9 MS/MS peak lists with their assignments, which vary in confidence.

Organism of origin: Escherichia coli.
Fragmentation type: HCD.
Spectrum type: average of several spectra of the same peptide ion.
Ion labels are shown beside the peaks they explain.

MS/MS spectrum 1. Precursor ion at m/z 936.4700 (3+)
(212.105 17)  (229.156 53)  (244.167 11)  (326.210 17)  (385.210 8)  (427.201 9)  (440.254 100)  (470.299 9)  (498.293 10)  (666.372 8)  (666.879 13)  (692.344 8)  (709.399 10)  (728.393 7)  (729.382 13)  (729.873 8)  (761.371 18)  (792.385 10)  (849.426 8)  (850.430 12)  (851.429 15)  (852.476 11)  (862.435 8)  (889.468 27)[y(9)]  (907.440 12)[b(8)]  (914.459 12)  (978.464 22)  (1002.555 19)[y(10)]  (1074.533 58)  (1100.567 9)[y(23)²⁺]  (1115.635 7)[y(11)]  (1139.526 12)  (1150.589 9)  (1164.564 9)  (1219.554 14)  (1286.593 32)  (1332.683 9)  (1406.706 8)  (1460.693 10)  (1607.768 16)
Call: GKFM(+15.99)QEAVPEGTGAMAAIIGLDDASIAK
Estimated confidence: low, 40%
Next best: GKFMQEAVPEGTGAM(+15.99)AAIIGLDDASIAK, very low, 20%; something unlisted, low, 40%
These differ only in where the modification sits.

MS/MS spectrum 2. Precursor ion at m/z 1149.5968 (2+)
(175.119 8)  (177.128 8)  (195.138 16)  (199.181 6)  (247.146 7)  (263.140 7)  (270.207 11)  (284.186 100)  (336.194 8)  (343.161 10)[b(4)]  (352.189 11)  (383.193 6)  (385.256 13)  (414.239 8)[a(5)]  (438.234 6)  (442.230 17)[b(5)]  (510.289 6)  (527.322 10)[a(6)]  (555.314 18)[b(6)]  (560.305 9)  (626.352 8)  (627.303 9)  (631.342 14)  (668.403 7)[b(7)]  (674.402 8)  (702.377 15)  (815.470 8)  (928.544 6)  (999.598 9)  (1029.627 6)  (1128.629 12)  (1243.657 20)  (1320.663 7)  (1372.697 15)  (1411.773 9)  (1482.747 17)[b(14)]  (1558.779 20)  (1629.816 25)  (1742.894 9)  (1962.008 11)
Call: GIGDVLIAWEN(+0.98)EALLAAN(+0.98)ELGK
Estimated confidence: low, 60%
Next best: something unlisted, low, 40%

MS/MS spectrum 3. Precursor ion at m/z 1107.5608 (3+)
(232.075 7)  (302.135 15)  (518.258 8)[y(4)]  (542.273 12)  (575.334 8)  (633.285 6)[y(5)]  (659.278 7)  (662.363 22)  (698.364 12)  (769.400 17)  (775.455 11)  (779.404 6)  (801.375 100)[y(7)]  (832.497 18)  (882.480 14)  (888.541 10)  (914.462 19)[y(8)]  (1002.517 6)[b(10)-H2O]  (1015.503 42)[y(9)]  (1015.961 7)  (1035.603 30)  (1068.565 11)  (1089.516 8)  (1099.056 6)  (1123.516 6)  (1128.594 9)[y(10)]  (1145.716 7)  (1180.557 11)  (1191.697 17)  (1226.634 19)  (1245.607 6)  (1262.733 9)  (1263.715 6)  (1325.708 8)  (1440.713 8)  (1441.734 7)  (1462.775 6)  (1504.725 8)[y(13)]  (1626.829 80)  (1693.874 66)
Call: GQTAYSSVILGNVGN(+0.98)QLLTM(+15.99)QITLPADDQQK
Estimated confidence: low, 45%
Next best: GQTAYSSVILGN(+0.98)VGNQLLTM(+15.99)QITLPADDQQK, low, 40%
These differ only in where the modification sits.

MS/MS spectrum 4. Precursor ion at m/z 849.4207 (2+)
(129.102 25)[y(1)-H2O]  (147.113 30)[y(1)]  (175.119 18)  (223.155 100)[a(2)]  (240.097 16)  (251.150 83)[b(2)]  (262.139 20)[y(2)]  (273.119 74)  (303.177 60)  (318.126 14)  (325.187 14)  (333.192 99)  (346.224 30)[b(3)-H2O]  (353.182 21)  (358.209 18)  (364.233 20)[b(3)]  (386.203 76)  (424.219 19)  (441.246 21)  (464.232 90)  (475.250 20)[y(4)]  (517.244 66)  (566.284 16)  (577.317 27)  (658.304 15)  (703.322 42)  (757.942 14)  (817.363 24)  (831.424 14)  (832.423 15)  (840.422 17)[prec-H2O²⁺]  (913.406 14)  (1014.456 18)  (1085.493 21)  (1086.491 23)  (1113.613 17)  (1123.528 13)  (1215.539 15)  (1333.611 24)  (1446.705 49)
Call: HIIN(+0.98)N(+0.98)TQDSVVNVDK
Estimated confidence: medium, 75%
Next best: HIIN(+0.98)NTQDSVVN(+0.98)VDK, very low, 10%; HIINN(+0.98)TQDSVVN(+0.98)VDK, very low, 10%
These differ only in where the modification sits.

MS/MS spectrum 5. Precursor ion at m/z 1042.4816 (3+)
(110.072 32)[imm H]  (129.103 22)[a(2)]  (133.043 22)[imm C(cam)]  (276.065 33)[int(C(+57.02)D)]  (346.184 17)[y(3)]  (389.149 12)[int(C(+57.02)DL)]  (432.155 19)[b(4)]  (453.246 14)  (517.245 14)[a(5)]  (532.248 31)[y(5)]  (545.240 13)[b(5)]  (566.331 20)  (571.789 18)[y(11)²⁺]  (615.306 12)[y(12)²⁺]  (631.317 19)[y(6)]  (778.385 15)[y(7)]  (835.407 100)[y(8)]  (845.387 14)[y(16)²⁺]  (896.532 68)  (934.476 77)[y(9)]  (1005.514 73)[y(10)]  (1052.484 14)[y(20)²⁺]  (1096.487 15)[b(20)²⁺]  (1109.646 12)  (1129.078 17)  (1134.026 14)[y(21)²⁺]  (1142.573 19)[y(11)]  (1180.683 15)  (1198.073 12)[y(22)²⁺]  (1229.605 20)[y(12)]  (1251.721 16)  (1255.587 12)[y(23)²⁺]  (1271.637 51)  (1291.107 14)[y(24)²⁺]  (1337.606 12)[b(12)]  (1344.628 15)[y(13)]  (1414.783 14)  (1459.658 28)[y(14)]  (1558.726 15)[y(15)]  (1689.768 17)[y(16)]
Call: GVC(+57.02)DLADKYDSLVMVDDSHAVGFVGENGR
Estimated confidence: high, 99%
Elemental formula: C132H205N37O47S2
Calculated mass: 3124.4230 Da
Intensity explained: 77%

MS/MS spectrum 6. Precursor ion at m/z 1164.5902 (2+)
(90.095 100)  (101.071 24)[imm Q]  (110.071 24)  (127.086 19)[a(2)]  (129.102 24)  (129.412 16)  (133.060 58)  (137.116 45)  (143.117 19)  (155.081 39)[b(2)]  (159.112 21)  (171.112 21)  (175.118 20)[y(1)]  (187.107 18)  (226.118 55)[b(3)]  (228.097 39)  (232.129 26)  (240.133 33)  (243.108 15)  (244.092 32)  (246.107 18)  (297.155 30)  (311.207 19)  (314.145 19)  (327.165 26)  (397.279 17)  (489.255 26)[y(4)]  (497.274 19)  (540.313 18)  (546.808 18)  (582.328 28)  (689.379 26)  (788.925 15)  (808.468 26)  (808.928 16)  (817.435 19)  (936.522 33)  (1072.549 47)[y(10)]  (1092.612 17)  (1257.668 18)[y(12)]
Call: GPAIAQAFDAEGKPSKAAEGWAR
Estimated confidence: fairly high, 90%
Elemental formula: C103H158N30O32
Calculated mass: 2327.1658 Da
Intensity explained: 22%

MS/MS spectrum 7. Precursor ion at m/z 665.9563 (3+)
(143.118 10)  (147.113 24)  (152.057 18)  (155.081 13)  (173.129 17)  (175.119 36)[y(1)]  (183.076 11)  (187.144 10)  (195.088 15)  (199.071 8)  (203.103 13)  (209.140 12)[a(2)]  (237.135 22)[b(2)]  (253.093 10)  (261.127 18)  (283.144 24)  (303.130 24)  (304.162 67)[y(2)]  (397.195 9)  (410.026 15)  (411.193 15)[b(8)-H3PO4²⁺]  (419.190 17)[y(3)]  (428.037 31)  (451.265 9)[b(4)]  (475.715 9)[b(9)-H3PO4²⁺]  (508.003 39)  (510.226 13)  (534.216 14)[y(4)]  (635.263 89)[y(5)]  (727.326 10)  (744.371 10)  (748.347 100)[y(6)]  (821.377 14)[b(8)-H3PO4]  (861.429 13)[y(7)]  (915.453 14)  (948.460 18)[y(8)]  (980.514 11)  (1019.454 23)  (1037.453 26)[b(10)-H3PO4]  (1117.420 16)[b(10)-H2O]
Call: HVTLN(+0.98)GS(+79.97)EESIITDDER
Estimated confidence: fairly high, 95%
Next best: HVT(+79.97)LN(+0.98)GSEESIITDDER, very low, 5%
These differ only in where the modification sits.
Elemental formula: C78H127N22O37P
Calculated mass: 1994.8470 Da
Intensity explained: 55%

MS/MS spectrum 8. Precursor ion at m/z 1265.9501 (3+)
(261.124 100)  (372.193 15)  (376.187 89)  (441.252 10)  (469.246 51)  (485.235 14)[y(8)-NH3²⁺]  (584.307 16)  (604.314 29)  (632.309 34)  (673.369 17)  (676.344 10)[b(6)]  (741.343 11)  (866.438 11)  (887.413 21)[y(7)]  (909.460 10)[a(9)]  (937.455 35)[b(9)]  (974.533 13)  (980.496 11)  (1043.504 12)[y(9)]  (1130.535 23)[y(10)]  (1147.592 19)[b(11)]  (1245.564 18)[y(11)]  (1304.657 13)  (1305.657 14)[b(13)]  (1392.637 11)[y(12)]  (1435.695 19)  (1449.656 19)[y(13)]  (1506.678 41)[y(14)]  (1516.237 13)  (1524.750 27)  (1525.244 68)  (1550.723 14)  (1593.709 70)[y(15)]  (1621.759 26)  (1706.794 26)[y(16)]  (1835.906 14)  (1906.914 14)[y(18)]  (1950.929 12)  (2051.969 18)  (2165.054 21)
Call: GRYEGIGGFPIGTQEDVLSLISGGFDSGVSSYMLMR
Estimated confidence: fairly high, 90%
Elemental formula: C167H259N43O54S2
Calculated mass: 3794.8284 Da
Intensity explained: 35%

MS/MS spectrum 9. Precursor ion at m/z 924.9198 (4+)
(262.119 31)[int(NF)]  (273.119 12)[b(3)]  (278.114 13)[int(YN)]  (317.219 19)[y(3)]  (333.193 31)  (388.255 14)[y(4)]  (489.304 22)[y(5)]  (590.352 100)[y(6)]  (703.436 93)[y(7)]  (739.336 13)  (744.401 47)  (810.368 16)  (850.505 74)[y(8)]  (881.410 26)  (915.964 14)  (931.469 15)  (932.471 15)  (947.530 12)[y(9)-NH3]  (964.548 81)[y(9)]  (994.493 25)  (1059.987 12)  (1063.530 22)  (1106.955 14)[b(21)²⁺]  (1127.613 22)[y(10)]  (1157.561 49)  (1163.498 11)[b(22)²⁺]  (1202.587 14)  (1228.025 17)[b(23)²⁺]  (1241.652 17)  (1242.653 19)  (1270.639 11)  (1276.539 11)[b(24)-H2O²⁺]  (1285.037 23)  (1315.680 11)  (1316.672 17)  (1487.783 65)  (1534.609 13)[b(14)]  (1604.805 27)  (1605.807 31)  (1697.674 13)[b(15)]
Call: GNTSLYDHNNN(+0.98)TSDYSKN(+0.98)GAGIEN(+0.98)YNFITTAGLK
Estimated confidence: very low, 30%
Next best: GNTSLYDHN(+0.98)NNTSDYSKN(+0.98)GAGIEN(+0.98)YNFITTAGLK, very low, 30%; GNTSLYDHNN(+0.98)NTSDYSKN(+0.98)GAGIEN(+0.98)YNFITTAGLK, very low, 25%; something unlisted, very low, 15%
These differ only in where the modification sits.